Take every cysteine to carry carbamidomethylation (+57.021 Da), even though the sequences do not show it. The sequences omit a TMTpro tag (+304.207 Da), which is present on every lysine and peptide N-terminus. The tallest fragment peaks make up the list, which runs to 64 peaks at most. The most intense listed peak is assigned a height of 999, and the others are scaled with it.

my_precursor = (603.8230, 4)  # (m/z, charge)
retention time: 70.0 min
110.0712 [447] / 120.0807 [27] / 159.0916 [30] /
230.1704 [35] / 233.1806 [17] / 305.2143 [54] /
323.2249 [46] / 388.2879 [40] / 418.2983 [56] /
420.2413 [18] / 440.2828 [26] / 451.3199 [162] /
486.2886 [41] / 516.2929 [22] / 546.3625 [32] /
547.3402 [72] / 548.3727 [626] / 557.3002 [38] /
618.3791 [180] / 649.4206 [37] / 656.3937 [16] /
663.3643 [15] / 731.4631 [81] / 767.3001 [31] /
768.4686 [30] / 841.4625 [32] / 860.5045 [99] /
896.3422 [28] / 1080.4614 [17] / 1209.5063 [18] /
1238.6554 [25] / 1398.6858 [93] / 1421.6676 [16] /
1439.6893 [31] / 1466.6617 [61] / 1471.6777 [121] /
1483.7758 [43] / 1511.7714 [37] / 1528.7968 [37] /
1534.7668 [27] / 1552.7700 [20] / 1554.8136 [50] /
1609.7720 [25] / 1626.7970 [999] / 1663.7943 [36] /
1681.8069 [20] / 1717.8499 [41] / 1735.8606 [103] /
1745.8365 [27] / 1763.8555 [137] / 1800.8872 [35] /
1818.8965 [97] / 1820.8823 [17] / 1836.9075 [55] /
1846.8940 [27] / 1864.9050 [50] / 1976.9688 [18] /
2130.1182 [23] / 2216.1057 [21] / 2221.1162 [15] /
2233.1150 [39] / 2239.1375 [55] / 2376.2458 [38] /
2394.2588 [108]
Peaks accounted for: 1626.80 = b11, 548.37 = y2, 110.07 = Imm-H, 618.38 = b3, 451.32 = y1, 1763.86 = b12, 1735.86 = a12, 860.50 = b5, 1398.69 = b9, 731.46 = b4, 547.34 = b2, 418.30 = b1, 1836.91 = a13, 305.21 = tag ion, 1864.91 = b13, 1483.78 = a10, 649.42 = y3, 1511.77 = b10, 1663.79 = y11-H2O, 1439.69 = y9, 768.47 = y4-H2O, 1745.84 = b12-H2O, 1534.77 = y10-H2O, 1846.89 = b13-H2O, 1238.66 = b8, 1609.77 = b11-NH3, 1681.81 = y11, 1552.77 = y10, 1976.97 = y14-H2O, 1421.67 = y9-H2O
Best hit: LEALELNECIDHTPK with a sodium ion in place of a proton (+21.982 Da); the site is not settled (90%)
Species: Rattus norvegicus | Precursor neutral mass: 2411.263 Da

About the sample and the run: The sample was obtained from Rattus norvegicus. The sample: material: hippocampus; time: young adult (8 weeks old at start); tmt mix: ethanol gavage and water gavage rats; fraction: 21. The proteins were cleaved with trypsin. The data come from Q Exactive HF.